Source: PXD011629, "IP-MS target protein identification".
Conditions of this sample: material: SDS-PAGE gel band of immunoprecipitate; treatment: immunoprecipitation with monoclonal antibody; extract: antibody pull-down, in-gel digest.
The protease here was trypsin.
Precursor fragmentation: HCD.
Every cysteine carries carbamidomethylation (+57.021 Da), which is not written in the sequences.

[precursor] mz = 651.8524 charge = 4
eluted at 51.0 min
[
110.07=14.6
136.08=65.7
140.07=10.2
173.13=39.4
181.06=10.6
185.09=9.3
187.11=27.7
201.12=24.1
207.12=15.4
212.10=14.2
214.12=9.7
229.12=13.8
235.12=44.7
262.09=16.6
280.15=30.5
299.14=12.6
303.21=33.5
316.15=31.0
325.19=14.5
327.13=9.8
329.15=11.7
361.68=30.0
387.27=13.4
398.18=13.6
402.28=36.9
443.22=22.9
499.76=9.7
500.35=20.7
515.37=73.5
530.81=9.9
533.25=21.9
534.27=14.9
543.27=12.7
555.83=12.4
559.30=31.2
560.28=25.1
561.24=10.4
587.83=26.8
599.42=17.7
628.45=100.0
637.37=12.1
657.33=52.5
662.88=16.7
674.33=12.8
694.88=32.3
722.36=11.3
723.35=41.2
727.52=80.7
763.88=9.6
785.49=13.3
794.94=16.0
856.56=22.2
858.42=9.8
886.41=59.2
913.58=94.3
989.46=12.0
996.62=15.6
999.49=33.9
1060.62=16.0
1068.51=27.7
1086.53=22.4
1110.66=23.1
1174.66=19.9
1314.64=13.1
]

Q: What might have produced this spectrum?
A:
- QTIPHYYLSIDVNM[Oxidation]GEVLLVRK, confident

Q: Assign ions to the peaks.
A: 110.07: immonium H, 136.08: immonium Y, 173.13: internal LS-CO, 201.12: internal LS, 207.12: internal PH-CO, 212.10: b2-H2O, 214.12: internal VN, 229.12: internal ID, 235.12: internal PH, 262.09: internal NM[Oxidation], 280.15: b5-H2O++, 299.14: internal YY-CO, 303.21: y2, 316.15: internal SID, 325.19: b3-H2O, 327.13: internal YY, 329.15: internal DVN, 361.68: b6-H2O++, 398.18: internal PHY, 402.28: y3, 443.22: b7-H2O++, 499.76: b8-H2O++, 515.37: y4, 530.81: y9++, 543.27: b9-H2O++, 555.83: y10-CH4SO++, 559.30: b5-H2O, 560.28: b5-NH3, 561.24: internal PHYY, 587.83: y10++, 628.45: y5, 637.37: y11++, 657.33: b11-H2O++, 662.88: y12-CH4SO++, 674.33: internal PHYYL, 694.88: y12++, 722.36: b6-H2O, 723.35: b6-NH3, 727.52: y6, 763.88: b13-H2O++, 794.94: y14++, 856.56: y7, 886.41: b7-NH3, 913.58: y8, 996.62: y9-CH4SO, 999.49: b8-NH3, 1060.62: y9, 1086.53: b9-NH3, 1110.66: y10-CH4SO, 1174.66: y10, 1314.64: b11-NH3